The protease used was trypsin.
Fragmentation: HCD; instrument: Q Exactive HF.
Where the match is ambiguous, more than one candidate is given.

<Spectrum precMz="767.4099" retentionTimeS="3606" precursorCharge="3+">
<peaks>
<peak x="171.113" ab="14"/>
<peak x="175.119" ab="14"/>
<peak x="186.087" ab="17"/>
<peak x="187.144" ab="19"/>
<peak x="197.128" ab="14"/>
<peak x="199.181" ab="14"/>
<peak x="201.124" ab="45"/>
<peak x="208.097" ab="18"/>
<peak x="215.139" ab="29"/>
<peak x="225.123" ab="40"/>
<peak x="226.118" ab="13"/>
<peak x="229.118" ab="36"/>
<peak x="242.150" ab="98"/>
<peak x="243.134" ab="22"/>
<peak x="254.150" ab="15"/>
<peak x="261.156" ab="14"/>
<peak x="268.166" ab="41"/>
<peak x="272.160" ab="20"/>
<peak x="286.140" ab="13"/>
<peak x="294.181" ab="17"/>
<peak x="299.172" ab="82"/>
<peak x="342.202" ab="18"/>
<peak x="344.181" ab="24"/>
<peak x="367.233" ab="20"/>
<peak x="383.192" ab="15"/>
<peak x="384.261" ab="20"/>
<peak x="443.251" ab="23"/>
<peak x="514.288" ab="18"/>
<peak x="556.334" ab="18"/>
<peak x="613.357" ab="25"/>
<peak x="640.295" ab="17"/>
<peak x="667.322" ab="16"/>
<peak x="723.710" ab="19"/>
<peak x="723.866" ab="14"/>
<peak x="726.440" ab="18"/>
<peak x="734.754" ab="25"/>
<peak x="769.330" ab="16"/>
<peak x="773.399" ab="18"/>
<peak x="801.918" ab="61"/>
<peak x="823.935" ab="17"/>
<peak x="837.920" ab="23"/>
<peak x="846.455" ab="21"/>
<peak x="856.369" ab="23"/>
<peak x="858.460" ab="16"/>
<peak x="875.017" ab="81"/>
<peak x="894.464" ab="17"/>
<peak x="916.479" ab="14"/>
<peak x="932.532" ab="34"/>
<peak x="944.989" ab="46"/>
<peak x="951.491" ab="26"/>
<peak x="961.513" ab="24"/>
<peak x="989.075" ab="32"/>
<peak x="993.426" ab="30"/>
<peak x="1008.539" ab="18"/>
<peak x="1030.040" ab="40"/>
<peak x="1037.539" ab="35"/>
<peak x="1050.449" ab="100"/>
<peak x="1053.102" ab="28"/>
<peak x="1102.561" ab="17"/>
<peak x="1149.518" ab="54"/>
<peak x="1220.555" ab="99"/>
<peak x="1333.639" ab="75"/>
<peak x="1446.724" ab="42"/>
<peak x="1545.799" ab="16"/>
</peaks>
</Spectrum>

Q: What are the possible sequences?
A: LQGITLEVIIAVGHTDSFGSDK
ID confidence: 99%

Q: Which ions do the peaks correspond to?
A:
- y6, 640.30
- y8, 856.37
- y9, 993.43
- y10, 1050.45
- y11, 1149.52
- y12, 1220.56
- y13, 1333.64
- y13^2, 667.32
- y14, 1446.72
- y14^2, 723.87
- y15, 1545.80
- y15^2, 773.40
- y16^2, 837.92
- y17^2, 894.46
- y18^2, 944.99
- y20^2, 1030.04
- b2, 242.15
- b3, 299.17
- b2-NH3, 225.12
- internal GI, 171.11
- internal QG, 186.09
- internal IT-CO, 187.14
- internal IT-H2O, 197.13
- internal EV-CO, 201.12
- internal IT, 215.14
- internal EV, 229.12
- internal LE, 243.13
- internal GIT-H2O, 254.15
- internal GIT, 272.16
- internal LEV, 342.20
- internal TLE, 344.18
- internal TLEV, 443.25

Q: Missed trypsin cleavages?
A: Missed sites: 0.